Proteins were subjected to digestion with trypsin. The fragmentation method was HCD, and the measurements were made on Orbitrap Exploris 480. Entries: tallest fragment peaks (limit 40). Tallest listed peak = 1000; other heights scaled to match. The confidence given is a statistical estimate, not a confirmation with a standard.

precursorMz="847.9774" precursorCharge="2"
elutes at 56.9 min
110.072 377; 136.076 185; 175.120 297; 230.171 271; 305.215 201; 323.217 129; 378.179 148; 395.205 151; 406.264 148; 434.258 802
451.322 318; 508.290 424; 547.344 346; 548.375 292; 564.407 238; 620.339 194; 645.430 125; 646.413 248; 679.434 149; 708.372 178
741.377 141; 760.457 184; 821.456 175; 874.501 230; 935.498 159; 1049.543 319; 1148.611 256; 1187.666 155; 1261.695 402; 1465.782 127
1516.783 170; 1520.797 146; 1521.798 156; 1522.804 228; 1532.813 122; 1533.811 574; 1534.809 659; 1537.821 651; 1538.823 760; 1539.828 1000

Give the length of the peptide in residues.
A total of 12 residues.

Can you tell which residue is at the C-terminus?
Residue: arginine (R).

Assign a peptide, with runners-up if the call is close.
[TMTpro]-ELVNNLAEIYGR (prob. 0.99)

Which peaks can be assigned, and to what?
136.076 Y immonium; 175.120 y1+; 305.215 tag ion; 378.179 y3-NH3+; 395.205 y3+; 406.264 a1+; 434.258 b1+; 508.290 y4+; 547.344 b2+; 646.413 b3+; 708.372 y6+; 760.457 b4+; 821.456 y7+; 874.501 b5+; 935.498 y8+; 1049.543 y9+; 1148.611 y10+; 1187.666 b8+; 1261.695 y11+

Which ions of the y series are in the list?
y1, y3, y4, y6, y7, y8, y9, y10 and y11.

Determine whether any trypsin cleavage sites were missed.
Zero missed sites.

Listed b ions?
b1, b2, b3, b4, b5 and b8.